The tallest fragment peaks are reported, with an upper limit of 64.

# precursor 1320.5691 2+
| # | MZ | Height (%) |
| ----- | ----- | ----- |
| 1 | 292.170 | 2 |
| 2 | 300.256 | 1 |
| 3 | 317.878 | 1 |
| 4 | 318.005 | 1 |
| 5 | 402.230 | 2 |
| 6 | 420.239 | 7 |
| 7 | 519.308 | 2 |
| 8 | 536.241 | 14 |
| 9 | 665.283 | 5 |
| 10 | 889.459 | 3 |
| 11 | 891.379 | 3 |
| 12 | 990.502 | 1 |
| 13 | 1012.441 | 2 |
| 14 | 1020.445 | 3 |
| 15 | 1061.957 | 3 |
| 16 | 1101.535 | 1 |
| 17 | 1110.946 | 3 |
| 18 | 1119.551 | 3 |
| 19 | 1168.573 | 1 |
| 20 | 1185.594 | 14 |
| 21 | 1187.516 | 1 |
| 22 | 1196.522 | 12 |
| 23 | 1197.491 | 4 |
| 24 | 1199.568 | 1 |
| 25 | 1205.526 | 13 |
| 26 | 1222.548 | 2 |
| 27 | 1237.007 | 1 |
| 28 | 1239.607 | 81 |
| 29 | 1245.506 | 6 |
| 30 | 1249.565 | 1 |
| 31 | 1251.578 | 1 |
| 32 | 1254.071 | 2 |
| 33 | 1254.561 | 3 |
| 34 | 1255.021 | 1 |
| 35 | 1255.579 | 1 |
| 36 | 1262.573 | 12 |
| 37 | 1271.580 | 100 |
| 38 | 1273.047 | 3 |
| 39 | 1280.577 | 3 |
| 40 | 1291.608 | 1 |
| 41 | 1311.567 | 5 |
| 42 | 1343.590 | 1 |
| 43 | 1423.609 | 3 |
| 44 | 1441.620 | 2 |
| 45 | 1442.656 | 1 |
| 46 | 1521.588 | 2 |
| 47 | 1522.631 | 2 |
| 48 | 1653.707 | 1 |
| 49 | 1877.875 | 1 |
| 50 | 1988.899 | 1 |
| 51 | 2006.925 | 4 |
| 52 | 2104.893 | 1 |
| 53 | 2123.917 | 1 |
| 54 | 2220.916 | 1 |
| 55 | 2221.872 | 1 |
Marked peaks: 420.239 y4, 519.308 y5, 889.459 y9, 990.502 y10, 1119.551 y11, 1291.608 y13, 2104.893 y19, 292.170 b2, 536.241 b4, 665.283 b5, 891.379 b7, 1521.588 b12, 2220.916 b19, 1110.946 b19^2+, 1245.506 b22^2+, 402.230 y4-H2O, 1101.535 y11-H2O, 1877.875 y18-H3PO4, 2006.925 y19-H3PO4, 1251.578 b10-H3PO4, 1423.609 b12-H3PO4, 1653.707 b14-H3PO4, 1061.957 b19-H3PO4^2+, 1196.522 b22-H3PO4^2+, 1271.580 prec-H3PO4^2+, 1311.567 prec-H2O^2+
Proposed sequence: R[Label:13C(6)]EEDEPEER[Label:13C(6)]S[Phospho]GDETPGSEVPGDK[Label:2H(4)]
Estimated confidence: secure
Intensity explained: 54% | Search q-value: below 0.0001 | From protein: Heterogeneous nuclear ribonucleoprotein U-like protein 2 (HNRNPUL2, Q1KMD3) | Organism: Homo sapiens

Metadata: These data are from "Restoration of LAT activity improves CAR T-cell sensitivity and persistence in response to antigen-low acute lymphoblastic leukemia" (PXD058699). The specimen is from Homo sapiens. Protease: trypsin. Mass spectrometer Q Exactive HF-X, fragmentation HCD.